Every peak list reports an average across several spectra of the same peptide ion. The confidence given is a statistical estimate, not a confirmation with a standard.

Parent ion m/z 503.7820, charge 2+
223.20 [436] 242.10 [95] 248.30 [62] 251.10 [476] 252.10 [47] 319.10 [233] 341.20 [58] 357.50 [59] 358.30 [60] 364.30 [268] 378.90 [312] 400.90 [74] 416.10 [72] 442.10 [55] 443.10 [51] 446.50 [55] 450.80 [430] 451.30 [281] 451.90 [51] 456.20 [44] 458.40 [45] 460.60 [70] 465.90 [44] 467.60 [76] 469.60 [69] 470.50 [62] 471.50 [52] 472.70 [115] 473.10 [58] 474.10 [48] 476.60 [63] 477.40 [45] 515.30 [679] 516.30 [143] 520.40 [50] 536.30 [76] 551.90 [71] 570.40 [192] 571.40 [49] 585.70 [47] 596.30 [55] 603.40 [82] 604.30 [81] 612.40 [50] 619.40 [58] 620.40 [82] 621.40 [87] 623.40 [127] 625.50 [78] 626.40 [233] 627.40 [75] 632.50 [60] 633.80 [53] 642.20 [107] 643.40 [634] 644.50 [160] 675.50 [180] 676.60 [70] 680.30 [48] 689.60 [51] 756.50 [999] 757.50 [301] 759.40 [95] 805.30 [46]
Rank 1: SYIQPGITK [secure, 99%]
PTMs: none | Elemental formula: C46H75N11O14 | Calculated monoisotopic mass: 1005.5495 Da | Share of listed intensity explained: 57% | Backbone bonds with an ion: 4 of 8 | From protein: Uncharacterized protein C622.14 (SPCC622.14, O94601) | Position in protein: 232-240 | Order taken from the database: S1-Y2, P5-I7, T8-K9
Assigned peaks:
223.20 [436] [a2] 242.10 [95] [unknown] 248.30 [62] [y2] 251.10 [476] [b2] 252.10 [47] [unknown] 319.10 [233] [unknown] 341.20 [58] [unknown] 357.50 [59] [unknown] 358.30 [60] [unknown] 364.30 [268] [b3] 378.90 [312] [y7²⁺] 400.90 [74] [unknown] 416.10 [72] [unknown] 442.10 [55] [unknown] 443.10 [51] [unknown] 446.50 [55] [unknown] 450.80 [430] [unknown] 451.30 [281] [y8-H2O²⁺] 451.90 [51] [unknown] 456.20 [44] [unknown] 458.40 [45] [unknown] 460.60 [70] [unknown] 465.90 [44] [unknown] 467.60 [76] [unknown] 469.60 [69] [unknown] 470.50 [62] [unknown] 471.50 [52] [unknown] 472.70 [115] [unknown] 473.10 [58] [unknown] 474.10 [48] [unknown] 476.60 [63] [unknown] 477.40 [45] [unknown] 515.30 [679] [y5] 516.30 [143] [y5 M+1] 520.40 [50] [unknown] 536.30 [76] [unknown] 551.90 [71] [unknown] 570.40 [192] [unknown] 571.40 [49] [unknown] 585.70 [47] [unknown] 596.30 [55] [unknown] 603.40 [82] [unknown] 604.30 [81] [unknown] 612.40 [50] [unknown] 619.40 [58] [unknown] 620.40 [82] [unknown] 621.40 [87] [unknown] 623.40 [127] [unknown] 625.50 [78] [unknown] 626.40 [233] [y6-NH3] 627.40 [75] [y6-NH3 M+1] 632.50 [60] [unknown] 633.80 [53] [unknown] 642.20 [107] [unknown] 643.40 [634] [y6] 644.50 [160] [y6 M+1] 675.50 [180] [unknown] 676.60 [70] [unknown] 680.30 [48] [unknown] 689.60 [51] [unknown] 756.50 [999] [y7] 757.50 [301] [y7 M+1] 759.40 [95] [b7] 805.30 [46] [unknown]

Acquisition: Species: Schizosaccharomyces pombe. MS/MS fragmentation: CID. Fragment tolerance: 0.5 m/z.